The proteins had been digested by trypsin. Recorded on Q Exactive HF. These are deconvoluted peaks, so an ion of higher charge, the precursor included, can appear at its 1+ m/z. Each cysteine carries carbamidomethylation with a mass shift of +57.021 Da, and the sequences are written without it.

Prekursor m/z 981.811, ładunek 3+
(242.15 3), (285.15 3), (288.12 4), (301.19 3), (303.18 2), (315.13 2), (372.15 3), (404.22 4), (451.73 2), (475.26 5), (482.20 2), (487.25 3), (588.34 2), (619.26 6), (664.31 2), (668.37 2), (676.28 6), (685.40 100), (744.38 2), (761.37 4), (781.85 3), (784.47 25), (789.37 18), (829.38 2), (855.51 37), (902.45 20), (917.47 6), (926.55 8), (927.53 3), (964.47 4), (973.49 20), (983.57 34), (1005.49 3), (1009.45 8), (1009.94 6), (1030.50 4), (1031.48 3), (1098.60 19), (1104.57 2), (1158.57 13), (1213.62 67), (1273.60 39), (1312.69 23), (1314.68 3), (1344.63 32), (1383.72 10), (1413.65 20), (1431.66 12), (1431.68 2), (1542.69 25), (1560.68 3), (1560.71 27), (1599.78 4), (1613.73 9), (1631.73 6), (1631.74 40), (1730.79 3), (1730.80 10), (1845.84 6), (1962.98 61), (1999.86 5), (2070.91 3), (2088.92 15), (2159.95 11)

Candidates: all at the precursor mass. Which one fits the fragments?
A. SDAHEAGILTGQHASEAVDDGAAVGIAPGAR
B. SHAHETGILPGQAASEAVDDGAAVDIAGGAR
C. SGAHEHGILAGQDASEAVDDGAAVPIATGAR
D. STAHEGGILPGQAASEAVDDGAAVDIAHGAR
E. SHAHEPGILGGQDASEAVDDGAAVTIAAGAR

C fits best.

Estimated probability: 99%
Assignments:
303.18,y3 +GAR
404.22,y4 +T
475.26,y5 +A
588.34,y6 +I
685.40,y7 +P
784.47,y8 +V
855.51,y9 +A
926.55,y10 +A
983.57,y11 +G
1098.60,y12 +D
1213.62,y13 +D
1312.69,y14 +V
1383.72,y15 +A
1599.78,y17 +SE
482.20,b5
619.26,b6 +H
676.28,b7 +G
789.37,b8 +I
902.45,b9 +L
451.73,b9++
973.49,b10 +A
487.25,b10++
1030.50,b11 +G
1158.57,b12 +Q
1273.60,b13 +D
1344.63,b14 +A
1431.66,b15 +S
1560.71,b16 +E
1631.74,b17 +A
1730.80,b18 +V
1845.84,b19 +D
1009.45,b21++ +DG
2088.92,b22 +A
2159.95,b23 +A
668.37,y7-NH3
664.31,b14-NH3++
1413.65,b15-H2O
1542.69,b16-H2O
1613.73,b17-H2O
1999.86,b21-H2O
2070.91,b22-H2O
761.37,a8
242.15,internal-LAG
288.12,internal-ASE
315.13,internal-QDA
372.15,internal-AGQD